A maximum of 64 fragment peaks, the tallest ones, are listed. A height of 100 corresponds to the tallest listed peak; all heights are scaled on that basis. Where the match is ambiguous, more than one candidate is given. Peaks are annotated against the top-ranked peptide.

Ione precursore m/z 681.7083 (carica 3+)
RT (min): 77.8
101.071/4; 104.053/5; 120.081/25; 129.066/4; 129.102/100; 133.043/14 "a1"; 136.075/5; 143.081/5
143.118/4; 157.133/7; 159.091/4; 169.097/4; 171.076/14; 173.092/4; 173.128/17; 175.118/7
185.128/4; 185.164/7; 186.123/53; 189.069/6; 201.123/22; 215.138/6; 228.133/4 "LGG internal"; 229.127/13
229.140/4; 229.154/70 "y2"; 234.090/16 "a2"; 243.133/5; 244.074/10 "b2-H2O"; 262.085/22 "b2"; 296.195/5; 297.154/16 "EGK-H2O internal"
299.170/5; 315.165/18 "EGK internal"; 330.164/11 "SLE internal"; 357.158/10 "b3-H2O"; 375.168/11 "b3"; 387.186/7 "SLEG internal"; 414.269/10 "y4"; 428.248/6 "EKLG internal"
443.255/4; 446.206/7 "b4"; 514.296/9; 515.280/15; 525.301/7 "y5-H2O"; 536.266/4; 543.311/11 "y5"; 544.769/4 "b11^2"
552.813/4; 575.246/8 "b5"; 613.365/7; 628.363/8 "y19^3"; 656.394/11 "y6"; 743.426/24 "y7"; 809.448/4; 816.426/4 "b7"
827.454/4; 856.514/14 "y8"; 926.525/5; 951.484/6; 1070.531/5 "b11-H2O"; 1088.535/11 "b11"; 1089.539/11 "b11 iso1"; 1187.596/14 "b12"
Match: C(+57.02)TLAEKLGGSAVISLEGKPL (99%)
PTMs: carbamidomethylation on C1
Error: -2.5 ppm
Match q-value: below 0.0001
Protein match: Cofilin-1 (CFL1, P23528)
Species: Homo sapiens
Neutral mass: 2042.103 Da
Order not shown by the fragments: K6-L7, G8-A11, G17-K18, P19-L20

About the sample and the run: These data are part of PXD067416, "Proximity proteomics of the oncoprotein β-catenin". Sample from Homo sapiens. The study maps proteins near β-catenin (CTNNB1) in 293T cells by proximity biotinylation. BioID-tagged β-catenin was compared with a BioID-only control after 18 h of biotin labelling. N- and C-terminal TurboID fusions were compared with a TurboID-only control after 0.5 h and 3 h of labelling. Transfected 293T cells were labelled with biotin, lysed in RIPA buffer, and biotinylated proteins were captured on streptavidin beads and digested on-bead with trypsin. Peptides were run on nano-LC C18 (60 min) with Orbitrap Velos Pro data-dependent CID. Experimental condition: strain: HEK293T; material: cells, streptavidin pull-down of biotinylated proteins; treatment: biotin; dose: 500 µM biotin; time: 3 h biotin labelling; medium: DMEM with 10% fetal bovine serum. The proteins had been digested by trypsin. For these measurements the instrument was LTQ Orbitrap Velos and fragmentation was done by HCD.